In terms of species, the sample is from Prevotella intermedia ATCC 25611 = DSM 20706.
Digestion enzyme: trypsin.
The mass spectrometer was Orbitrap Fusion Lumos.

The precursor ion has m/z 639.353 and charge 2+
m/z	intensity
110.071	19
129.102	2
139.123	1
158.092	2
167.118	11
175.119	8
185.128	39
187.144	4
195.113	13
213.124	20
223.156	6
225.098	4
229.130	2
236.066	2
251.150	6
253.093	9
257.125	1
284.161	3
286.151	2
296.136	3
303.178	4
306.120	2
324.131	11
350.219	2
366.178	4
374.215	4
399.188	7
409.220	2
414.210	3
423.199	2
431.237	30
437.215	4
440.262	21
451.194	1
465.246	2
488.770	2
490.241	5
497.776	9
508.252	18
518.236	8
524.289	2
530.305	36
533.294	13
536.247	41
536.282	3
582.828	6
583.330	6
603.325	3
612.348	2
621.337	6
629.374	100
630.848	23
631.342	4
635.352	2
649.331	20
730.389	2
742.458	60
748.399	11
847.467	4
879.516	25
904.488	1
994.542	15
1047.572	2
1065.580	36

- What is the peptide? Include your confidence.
  (+42.01)-AVADHIVVGAGAR, 85%; alternatively anything else, 15%

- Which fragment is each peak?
  110.071 (imm(H)), 158.092 (y1-NH3), 175.119 (y1), 185.128 (a2), 195.113 (b2-H2O), 213.124 (b2), 223.156 (int(HI-CO)), 225.098 (int(DH-CO)), 229.130 (y2-NH3), 251.150 (int(HI)), 253.093 (int(DH)), 257.125 (int(GAGA)), 284.161 (b3), 286.151 (y3-NH3), 303.178 (y3), 324.131 (int(ADH)), 350.219 (int(HIV)), 366.178 (int(DHI)), 374.215 (y4), 399.188 (b4), 414.210 (y5-NH3), 423.199 (int(VADH)), 431.237 (y5), 437.215 (int(ADHI)), 440.262 (y9++), 465.246 (int(DHIV)), 488.770 (y10-H2O++), 497.776 (y10++), 508.252 (a5), 518.236 (b5-H2O), 524.289 (y11-H2O++), 530.305 (y6), 533.294 (y11++), 536.247 (b5), 582.828 (y12++), 583.330 (y12++ M+1), 612.348 (y7-NH3), 621.337 (a6), 629.374 (y7), 649.331 (b6), 730.389 (b7-H2O), 742.458 (y8), 748.399 (b7), 847.467 (b8), 879.516 (y9), 904.488 (b9), 994.542 (y10), 1047.572 (y11-H2O), 1065.580 (y11)